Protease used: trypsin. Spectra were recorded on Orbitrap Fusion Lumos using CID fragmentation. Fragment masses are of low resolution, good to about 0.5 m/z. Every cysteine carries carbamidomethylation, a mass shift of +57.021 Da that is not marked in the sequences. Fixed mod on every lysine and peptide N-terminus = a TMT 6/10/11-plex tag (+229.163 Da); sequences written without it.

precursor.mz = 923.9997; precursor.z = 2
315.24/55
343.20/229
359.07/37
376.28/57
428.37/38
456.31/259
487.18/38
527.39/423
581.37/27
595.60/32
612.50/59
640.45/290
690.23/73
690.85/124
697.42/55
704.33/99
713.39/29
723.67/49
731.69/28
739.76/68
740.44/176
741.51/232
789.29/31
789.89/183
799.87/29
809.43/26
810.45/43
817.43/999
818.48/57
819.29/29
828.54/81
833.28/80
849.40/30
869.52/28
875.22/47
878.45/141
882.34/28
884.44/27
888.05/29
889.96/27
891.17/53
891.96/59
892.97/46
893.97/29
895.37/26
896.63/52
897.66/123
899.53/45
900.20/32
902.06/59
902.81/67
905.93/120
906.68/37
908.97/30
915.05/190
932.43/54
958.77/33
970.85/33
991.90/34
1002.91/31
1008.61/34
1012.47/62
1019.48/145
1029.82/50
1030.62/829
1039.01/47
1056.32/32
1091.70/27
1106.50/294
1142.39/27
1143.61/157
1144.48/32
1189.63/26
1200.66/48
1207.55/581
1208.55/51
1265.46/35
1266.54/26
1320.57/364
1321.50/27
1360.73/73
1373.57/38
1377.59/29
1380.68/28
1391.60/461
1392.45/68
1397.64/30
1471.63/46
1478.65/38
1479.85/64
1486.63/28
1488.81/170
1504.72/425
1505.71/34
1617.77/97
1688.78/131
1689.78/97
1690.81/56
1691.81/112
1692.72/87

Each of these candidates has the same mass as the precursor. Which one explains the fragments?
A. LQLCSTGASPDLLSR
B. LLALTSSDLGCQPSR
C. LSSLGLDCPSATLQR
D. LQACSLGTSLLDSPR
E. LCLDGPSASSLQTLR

Best fit: B
The b and y ion matches total 4 for A, 22 for B, 4 for C, 8 for D and 4 for E.

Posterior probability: 99%
Explained peaks: 315.24 a1, 343.20 b1, 359.07 y3, 428.37 a2, 456.31 b2, 487.18 y4, 527.39 b3, 612.50 a4, 640.45 b4, 704.33 y6, 741.51 b5, 810.45 b6-18, 817.43 y7, 818.48 y7 M+1, 828.54 b6, 897.66 b7-18, 915.05 precursor-18(2+), 932.43 y8, 1019.48 y9, 1030.62 b8, 1106.50 y10, 1143.61 b9, 1144.48 b9 M+1, 1200.66 b10, 1207.55 y11, 1208.55 y11 M+1, 1320.57 y12, 1321.50 y12 M+1, 1360.73 b11, 1373.57 y13-18, 1391.60 y13, 1392.45 y13 M+1, 1488.81 b12, 1504.72 y14, 1505.71 y14 M+1